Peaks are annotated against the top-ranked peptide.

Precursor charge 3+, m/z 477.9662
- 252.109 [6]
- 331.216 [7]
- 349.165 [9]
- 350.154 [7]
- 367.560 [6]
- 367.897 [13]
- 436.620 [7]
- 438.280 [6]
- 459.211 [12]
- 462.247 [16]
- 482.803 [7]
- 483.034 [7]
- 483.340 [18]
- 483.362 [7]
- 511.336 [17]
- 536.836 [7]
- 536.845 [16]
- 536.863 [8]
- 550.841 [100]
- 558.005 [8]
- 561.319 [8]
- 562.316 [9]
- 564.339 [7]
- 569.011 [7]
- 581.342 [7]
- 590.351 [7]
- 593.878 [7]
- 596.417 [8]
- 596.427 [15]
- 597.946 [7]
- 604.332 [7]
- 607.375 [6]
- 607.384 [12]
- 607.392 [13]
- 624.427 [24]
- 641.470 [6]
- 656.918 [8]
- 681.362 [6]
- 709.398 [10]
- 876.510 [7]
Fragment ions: 511.34 -> b5; 624.43 -> b6; 550.84 -> b11^2; 607.38 -> b12^2; 656.92 -> b13^2; 607.39 -> b6-NH3; 483.34 -> a5; 596.43 -> a6; 252.11 -> internal GGH; 349.17 -> internal PGGH; 462.25 -> internal PGGHL; 561.32 -> internal PGGHLV
Proposed peptide: RLAGLLKPGGHLVT (confidence 90%)
Modified residues: none
Theoretical neutral mass: 1430.8722 Da
Cleavages seen: 5 of 13
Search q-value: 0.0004
Source protein: Indolethylamine N-methyltransferase (Inmt, P40936)
Position in protein: 183-196
Organism: Mus musculus
Order not fixed by the main ion series: R1-L5, K7-H11

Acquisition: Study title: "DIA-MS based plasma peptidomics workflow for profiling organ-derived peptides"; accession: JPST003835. The specimen is from Mus musculus. Conditions of this sample: material: liver; extract: endogenous peptide extract. No protease was added before measurement. MS/MS acquired on timsTOF HT.